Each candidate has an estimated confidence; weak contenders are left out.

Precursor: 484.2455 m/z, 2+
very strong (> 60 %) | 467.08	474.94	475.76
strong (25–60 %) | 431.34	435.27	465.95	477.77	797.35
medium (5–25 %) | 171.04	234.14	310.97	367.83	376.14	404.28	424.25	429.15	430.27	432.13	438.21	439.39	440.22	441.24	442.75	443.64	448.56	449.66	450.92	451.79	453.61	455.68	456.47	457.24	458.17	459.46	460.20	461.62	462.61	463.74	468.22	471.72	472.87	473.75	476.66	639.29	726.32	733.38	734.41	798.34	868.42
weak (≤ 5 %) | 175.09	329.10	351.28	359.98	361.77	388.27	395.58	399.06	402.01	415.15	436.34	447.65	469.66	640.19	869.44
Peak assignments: b_2 at 171.04 | b_4 at 329.10 | b_6 at 457.24 | precursor-H2O(2+) at 474.94 | y_6 at 639.29 | y_6 M+1 at 640.19 | y_7 at 726.32 | y_8 at 797.35 | y_8 M+1 at 798.34 | y_9 at 868.42 | y_9 M+1 at 869.44
Possible identities:
  VAASGAYSNK (near certain)
PTMs: none
Molecular formula: C41H66N12O15
Monoisotopic mass: 966.4771 Da
Precursor mass error: -0.6 ppm
Matched intensity: 23%
Bonds covered: 5 of 9
Measured neutral mass: 966.476 Da
Order not fixed by the main ion series: G5-A6, Y7-K10

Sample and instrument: Proteins were digested with trypsin. The technique used to fragment the peptides was CID. Fragment tolerance: 0.5 m/z.